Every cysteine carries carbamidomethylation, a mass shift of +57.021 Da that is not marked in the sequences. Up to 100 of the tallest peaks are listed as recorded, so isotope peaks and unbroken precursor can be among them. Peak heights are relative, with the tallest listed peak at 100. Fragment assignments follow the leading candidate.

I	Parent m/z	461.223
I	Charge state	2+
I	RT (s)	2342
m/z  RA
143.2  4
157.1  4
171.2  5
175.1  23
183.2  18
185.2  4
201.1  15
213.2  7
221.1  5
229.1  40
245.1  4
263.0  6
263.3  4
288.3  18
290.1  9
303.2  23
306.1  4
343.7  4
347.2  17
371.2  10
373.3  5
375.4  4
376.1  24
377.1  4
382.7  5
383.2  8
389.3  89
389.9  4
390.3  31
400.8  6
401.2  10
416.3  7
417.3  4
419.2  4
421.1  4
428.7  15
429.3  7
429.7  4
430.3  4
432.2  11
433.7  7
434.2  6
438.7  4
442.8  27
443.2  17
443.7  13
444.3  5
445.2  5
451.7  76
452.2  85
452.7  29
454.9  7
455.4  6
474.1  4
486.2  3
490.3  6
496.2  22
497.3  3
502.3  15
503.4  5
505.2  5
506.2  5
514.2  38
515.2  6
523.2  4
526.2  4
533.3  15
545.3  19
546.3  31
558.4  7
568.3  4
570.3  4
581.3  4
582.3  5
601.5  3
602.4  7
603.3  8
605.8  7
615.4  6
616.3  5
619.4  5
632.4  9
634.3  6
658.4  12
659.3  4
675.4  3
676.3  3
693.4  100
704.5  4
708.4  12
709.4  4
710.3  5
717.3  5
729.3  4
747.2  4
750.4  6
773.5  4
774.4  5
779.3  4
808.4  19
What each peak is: 157.1 y1-H2O, 175.1 y1, 201.1 a2, 229.1 b2, 303.2 y2, 347.2 y5^2, 376.1 b3, 377.1 b3 M+1, 432.2 y3, 452.2 parent-H2O^2, 490.3 b4, 546.3 y4, 676.3 y5-NH3, 693.4 y5, 729.3 b6-H2O, 808.4 y6
Ranking:
1) LDFNEQR, probability 99%
Modifications: none; Molecular formula: C39H60N12O14; Calculated mass: 920.4352 Da; Intensity explained: 33%; Cleavages seen: 6 of 6; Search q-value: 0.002; Protein match: Uncharacterized protein (AB1Y20_002374, A0AB34J8S8); Organism: Prymnesium parvum; Order not fixed by the main ion series: none

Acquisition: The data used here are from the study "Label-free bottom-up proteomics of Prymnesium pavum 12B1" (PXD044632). Sample species: Prymnesium parvum. Lyophilized cells lysed in urea/SDS buffer, sonicated, reduced (DTT), alkylated (IAA), trypsin digested; nanoLC C18 (150 mm) 183-min gradient, Orbitrap Fusion positive mode, data-dependent HCD with ion-trap MS2. Experimental condition: strain: 12B1; material: lyophilized cell pellet; extract: tryptic peptides (urea/SDS lysate). Protein cleavage by trypsin. Peptides were fragmented with CID and the spectra were recorded on Orbitrap Fusion. Fragment tolerance: 0.5 m/z.